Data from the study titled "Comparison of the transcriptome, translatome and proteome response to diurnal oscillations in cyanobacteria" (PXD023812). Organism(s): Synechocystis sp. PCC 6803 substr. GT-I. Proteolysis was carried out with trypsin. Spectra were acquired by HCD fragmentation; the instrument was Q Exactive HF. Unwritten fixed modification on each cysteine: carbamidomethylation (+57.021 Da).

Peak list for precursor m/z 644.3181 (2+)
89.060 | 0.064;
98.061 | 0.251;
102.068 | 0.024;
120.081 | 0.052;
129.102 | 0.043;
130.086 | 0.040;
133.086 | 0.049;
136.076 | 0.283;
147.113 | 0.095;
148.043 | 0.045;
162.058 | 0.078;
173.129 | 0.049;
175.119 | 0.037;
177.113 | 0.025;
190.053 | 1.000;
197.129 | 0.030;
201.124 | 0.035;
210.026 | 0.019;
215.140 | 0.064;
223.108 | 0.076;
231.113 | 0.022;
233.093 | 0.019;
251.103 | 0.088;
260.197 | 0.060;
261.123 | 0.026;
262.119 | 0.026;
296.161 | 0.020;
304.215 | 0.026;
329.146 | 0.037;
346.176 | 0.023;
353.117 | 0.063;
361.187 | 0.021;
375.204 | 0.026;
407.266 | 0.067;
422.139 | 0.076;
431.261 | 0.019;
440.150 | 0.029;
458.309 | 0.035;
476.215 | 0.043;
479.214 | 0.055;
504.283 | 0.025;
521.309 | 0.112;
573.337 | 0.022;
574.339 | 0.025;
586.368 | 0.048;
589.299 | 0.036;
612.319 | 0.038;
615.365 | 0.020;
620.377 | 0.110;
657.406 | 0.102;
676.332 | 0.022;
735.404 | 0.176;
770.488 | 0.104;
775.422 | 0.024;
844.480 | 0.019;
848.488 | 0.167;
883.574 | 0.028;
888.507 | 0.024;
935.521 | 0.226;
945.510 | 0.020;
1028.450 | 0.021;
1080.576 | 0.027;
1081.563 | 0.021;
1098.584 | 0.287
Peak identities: {"147.113": "y1 +K", "260.197": "y2 +L", "407.266": "y3 +F", "521.309": "y4 +N", "620.377": "y5 +V", "735.404": "y6 +D", "848.488": "y7 +L", "935.521": "y8 +S", "1098.584": "y9 +Y", "190.053": "b1 +(ac)-M(ox)", "353.117": "b2 +Y", "440.150": "b3 +S", "129.102": "y1-H2O", "130.086": "y1-NH3", "504.283": "y4-NH3", "1080.576": "y9-H2O", "1081.563": "y9-NH3", "422.139": "b3-H2O", "162.058": "a1", "612.319": "parent-CH4SO++", "173.129": "internal SL-CO", "201.124": "internal SL", "223.108": "internal YS-CO", "233.093": "internal YS-H2O", "251.103": "internal YS", "262.119": "internal NF", "329.146": "internal DVN", "361.187": "internal VNF", "375.204": "internal NFL", "476.215": "internal DVNF", "479.214": "internal YSLD", "120.081": "Imm-F", "136.076": "Imm-Y"}
Ranking: {"(ac)-M(ox)YSLDVNFLK": "very strong, 99%"}
Mods: acetylation on the N-terminus and oxidation on M1 | Theoretical neutral mass: 1286.6217 Da | Mass error: -0.0 ppm | Explained intensity: 73% | Taxon: Synechocystis sp.